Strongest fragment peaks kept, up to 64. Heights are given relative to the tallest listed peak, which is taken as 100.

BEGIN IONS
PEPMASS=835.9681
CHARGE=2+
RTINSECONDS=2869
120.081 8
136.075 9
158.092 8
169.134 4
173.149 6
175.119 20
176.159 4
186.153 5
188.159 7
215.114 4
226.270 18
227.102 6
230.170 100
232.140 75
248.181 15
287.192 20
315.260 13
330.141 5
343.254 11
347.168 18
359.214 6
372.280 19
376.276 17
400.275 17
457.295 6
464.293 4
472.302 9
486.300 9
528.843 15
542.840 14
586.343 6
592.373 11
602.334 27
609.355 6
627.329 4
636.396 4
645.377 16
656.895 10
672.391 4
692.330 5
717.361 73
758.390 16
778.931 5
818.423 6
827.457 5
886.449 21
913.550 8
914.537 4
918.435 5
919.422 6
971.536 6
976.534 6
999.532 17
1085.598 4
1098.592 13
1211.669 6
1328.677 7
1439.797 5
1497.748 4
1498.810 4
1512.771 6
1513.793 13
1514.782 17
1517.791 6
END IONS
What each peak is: {"158.092": "y1-NH3", "175.119": "y1", "215.114": "y2-NH3", "230.170": "intact tag", "232.140": "y2", "315.260": "a1", "330.141": "y3-NH3", "343.254": "b1", "347.168": "y3", "457.295": "b2", "586.343": "b3", "758.390": "b5", "827.457": "p-NH3^2", "886.449": "b6", "913.550": "y8", "971.536": "a7", "999.532": "b7", "1085.598": "y10", "1098.592": "b8", "1211.669": "b9", "1328.677": "y12", "1439.797": "b11"}
Best match: (+229.16)-LNEGDQIVLIN(+0.98)GR - 0.99
Modified residues: a TMT 6/10/11-plex tag on the N-terminus and deamidation on N11; Elemental formula: C69[13C]4H124N19[15N]O24; Monoisotopic mass: 1669.9202 Da; Share of listed intensity explained: 45%; Bonds covered: 11 of 12; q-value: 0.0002; From protein: Tyrosine-protein phosphatase non-receptor type 3 (PTPN3, P26045); Organism: Homo sapiens; Order not fixed by the main ion series: G4-D5

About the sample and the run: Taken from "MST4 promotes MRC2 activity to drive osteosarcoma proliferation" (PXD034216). Species of origin: Homo sapiens. Experimental condition: strain: SaOS-2; material: osteosarcoma cells; tmt mix: MST4 overexpression and empty vector control, three replicates each. Digestion: trypsin. MS/MS on Orbitrap Fusion, fragmentation by HCD.